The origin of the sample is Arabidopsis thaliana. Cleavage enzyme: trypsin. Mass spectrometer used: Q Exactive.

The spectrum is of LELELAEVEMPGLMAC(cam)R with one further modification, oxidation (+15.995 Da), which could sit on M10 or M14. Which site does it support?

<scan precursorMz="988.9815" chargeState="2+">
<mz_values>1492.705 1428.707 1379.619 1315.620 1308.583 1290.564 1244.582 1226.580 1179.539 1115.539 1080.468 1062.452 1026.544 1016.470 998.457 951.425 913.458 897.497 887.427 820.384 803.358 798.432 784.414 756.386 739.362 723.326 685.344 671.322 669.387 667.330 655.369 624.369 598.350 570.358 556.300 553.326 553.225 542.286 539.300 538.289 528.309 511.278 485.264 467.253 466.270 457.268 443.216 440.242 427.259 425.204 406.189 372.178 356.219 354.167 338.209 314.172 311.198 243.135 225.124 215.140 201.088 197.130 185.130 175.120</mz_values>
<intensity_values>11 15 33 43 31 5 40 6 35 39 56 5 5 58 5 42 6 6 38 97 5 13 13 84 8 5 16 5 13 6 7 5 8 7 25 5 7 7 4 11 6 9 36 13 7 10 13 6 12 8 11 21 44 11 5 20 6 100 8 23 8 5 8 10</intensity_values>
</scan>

It sits on M14: LELELAEVEMPGLM(ox)AC(cam)R. Placement on M14 fits y4 at 553.225, y6 at 723.326 and y7 at 820.384; placement on M10 does not.

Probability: 99%
Annotated peaks:
ion	m/z
b2	243.135
y7	820.384
y7-64	756.386
y9-64	1016.470
y9	1080.468
b3	356.219
y12-64	1315.620
y8	951.425
y11-64	1244.582
y10-64	1115.539
y8-64	887.427
b4	485.264
y10	1179.539
y12	1379.619
y11	1308.583
a2	215.140
internal ELE	372.178
internal ELA	314.172
y13-64	1428.707
b6	669.387
internal ELAE	443.216
b7	798.432
b4-18	467.253
internal LELA	427.259
y3	406.189
y13	1492.705
internal ELE-18	354.167
y1	175.120
a4	457.268
b5	598.350
b2-18	225.124
internal LA	185.130
internal AE	201.088
y4	553.225
b8	897.497
b3-18	338.209
y7-17	803.358
y6	723.326
y11-18	1290.564
y9-18	1062.452
b9	1026.544